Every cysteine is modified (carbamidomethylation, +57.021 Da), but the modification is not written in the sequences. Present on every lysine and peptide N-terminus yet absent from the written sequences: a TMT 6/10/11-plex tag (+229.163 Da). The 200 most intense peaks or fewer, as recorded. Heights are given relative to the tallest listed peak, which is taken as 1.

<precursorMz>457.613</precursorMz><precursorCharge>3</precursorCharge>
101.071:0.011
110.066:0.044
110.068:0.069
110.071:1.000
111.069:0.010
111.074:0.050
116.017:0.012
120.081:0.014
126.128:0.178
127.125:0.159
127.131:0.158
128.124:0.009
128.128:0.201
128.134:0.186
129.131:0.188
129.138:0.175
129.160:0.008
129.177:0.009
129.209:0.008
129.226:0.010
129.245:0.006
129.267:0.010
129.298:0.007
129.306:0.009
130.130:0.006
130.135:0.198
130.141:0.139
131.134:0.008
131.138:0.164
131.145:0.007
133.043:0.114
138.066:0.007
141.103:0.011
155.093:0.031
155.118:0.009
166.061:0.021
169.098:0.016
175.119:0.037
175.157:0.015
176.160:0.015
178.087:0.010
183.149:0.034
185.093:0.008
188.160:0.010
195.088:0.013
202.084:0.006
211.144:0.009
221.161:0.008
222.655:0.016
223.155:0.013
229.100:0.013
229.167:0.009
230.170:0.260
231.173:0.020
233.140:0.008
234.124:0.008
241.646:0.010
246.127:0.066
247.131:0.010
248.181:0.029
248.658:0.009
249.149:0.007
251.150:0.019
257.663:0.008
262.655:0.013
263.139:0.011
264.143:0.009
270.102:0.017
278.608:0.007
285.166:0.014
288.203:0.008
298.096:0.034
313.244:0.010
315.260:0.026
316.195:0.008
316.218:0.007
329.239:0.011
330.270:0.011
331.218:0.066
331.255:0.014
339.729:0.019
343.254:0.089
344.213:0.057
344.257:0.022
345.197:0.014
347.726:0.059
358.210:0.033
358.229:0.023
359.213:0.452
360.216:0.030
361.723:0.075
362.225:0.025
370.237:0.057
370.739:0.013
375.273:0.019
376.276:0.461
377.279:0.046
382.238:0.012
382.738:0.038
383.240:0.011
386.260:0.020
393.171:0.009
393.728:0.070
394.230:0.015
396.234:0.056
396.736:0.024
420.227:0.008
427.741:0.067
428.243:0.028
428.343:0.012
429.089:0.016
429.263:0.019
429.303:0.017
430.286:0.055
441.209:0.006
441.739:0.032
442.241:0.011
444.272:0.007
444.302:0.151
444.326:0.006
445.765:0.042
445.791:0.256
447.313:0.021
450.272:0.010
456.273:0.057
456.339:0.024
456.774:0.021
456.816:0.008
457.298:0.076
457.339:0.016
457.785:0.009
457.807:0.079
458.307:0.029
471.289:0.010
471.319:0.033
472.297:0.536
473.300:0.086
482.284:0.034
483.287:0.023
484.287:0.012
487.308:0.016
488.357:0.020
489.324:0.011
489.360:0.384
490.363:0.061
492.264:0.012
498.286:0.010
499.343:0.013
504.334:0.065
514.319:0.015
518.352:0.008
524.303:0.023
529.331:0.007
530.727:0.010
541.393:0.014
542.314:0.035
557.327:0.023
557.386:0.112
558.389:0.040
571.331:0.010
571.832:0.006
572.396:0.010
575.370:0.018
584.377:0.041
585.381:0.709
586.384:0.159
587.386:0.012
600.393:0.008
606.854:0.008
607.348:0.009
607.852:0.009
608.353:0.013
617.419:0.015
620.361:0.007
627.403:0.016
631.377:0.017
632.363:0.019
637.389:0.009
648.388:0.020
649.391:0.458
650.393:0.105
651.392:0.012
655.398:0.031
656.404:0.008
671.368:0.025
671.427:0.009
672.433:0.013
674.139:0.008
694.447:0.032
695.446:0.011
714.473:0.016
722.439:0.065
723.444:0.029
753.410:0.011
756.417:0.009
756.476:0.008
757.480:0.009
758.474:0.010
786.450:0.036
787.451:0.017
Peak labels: 110.071: H immonium, 111.074: H immonium iso1, 126.128: tag reporter, 127.125: tag reporter, 127.131: tag reporter, 128.124: tag reporter, 128.128: tag reporter, 128.134: tag reporter, 129.131: tag reporter, 129.138: tag reporter, 130.130: tag reporter, 130.135: tag reporter, 130.141: tag reporter, 131.134: tag reporter, 131.138: tag reporter, 131.145: tag reporter, 133.043: C(cam) immonium, 223.155: internal-LH-CO, 230.170: tag ion, 231.173: tag ion iso1, 251.150: internal-LH, 270.102: internal-HC-CO, 298.096: internal-HC, 331.218: a1+, 359.213: b1+, 360.216: b1+ iso1, 361.723: b4++, 362.225: b4++ iso1, 376.276: y1+, 377.279: y1+ iso1, 393.728: y4++, 394.230: y4++ iso1, 441.739: b5++, 442.241: b5++ iso1, 444.302: a2+, 450.272: y5++, 472.297: b2+, 473.300: b2+ iso1, 489.360: y2+, 490.363: y2+ iso1, 498.286: b6++, 557.386: a3+, 558.389: a3+ iso1, 585.381: b3+, 586.384: b3+ iso1, 587.386: b3+ iso2, 631.377: y3-H2O+, 632.363: y3-NH3+, 649.391: y3+, 650.393: y3+ iso1, 651.392: y3+ iso2, 694.447: a4+, 695.446: a4+ iso1, 722.439: b4+, 723.444: b4+ iso1, 786.450: y4+, 787.451: y4+ iso1
Peptide matches:
- EILHCLK 99%
Modified residues: only the fixed ones
Chemical formula: C56[13C]8H109N13[15N]2O15S
Explained intensity: 72%
Bond coverage: 6 of 6
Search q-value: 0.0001
Measured neutral mass: 1369.817 Da
Residues whose order the peaks leave open: none

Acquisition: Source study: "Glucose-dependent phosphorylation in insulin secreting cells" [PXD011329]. The material is from Rattus norvegicus. Sample conditions: strain: INS-1E; material: cell lysate; medium: Krebs-Ringer bicarbonate HEPES buffer; multiplexed conditions: high glucose 16.7 mM and low glucose 2.5 mM at 5, 30 and 60 min. Protease for the digest: trypsin. Instrument | LTQ Orbitrap Elite.